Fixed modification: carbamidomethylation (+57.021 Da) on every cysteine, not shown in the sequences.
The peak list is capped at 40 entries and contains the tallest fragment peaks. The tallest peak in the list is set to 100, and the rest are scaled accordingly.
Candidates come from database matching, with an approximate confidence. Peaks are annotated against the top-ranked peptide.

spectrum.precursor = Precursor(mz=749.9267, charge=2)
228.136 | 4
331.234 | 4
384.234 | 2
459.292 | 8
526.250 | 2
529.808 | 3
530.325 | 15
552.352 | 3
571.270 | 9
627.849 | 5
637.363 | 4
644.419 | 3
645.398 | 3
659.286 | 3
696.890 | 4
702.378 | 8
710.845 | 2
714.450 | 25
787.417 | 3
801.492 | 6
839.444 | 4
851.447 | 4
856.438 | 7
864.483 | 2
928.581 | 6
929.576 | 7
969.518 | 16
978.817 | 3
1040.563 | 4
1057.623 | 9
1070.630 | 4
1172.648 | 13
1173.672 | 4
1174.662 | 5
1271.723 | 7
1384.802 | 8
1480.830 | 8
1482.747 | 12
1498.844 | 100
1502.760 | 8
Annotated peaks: 331.234: y3 | 459.292: y4 | 530.325: y5 | 714.450: y7 | 928.581: y8 | 1057.623: y9 | 1172.648: y10 | 1271.723: y11 | 1384.802: y12 | 228.136: b3 | 571.270: b6 | 856.438: b8 | 969.518: b9 | 1040.563: b10 | 627.849: y11-NH3^2 | 1498.844: prec
Peptide: GGLVDEK(+86.04)ALAQALK
Chance of being right: 90%
Close rivals: none
Elemental formula: C66H115N17O22 | Precursor error: -0.9 ppm | Share of listed intensity explained: 69% | Cleavages seen: 10 of 13 | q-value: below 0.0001 | Precursor neutral mass: 1497.839 Da

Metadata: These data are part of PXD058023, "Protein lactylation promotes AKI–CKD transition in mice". The sample derives from Mus musculus. Experimental condition: material: kidney. Protein cleavage by trypsin. Spectra from timsTOF Pro. Fragment m/z values are singly charged equivalents where a charge could be assigned, and as recorded otherwise.